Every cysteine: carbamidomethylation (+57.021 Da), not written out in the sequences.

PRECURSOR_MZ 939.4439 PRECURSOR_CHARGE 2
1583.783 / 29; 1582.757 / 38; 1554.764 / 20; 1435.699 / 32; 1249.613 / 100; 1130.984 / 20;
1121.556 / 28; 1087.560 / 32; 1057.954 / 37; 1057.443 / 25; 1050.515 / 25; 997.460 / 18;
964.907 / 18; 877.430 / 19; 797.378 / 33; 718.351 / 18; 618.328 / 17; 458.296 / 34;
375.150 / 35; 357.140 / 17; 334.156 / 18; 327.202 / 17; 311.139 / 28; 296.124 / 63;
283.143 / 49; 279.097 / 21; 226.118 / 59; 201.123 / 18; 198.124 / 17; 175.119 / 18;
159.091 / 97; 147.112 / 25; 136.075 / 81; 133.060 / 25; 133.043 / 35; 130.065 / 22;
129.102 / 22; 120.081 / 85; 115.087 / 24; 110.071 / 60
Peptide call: TGDTIATHPGVAQWFYN
Conf.: very strong, 99%
Alternative assignments: nothing close
Modified residues: none; Error: -0.6 ppm; Matched intensity: 63%; Backbone bonds with an ion: 8 of 16; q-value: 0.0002; Measured neutral mass: 1876.873 Da; Residues the ladder does not order: T1-T4, I5-H8, P9-V11
What each peak is:
ion	m/z
y1	133.060
y2	296.124
b4	375.150
b8	797.378
b11	1050.515
b12	1121.556
b13	1249.613
b14	1435.699
b14 2+	718.351
b15	1582.757
y2-NH3	279.097
b4-H2O	357.140
a15	1554.764
int(FY-CO)	283.143
int(FY)	311.139
int(WF)	334.156
immonium H	110.071
immonium F	120.081
immonium Y	136.075
immonium W	159.091

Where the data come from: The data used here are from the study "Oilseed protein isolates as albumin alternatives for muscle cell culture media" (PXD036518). Sample details: organism: Brassica napus; material: rapeseed protein isolate; extract: alkaline extraction, acid precipitation, soluble at pH 7.2, ultrafiltration 3 kDa. Digest: trypsin. Instrument: Orbitrap Exploris 480; fragmentation: HCD.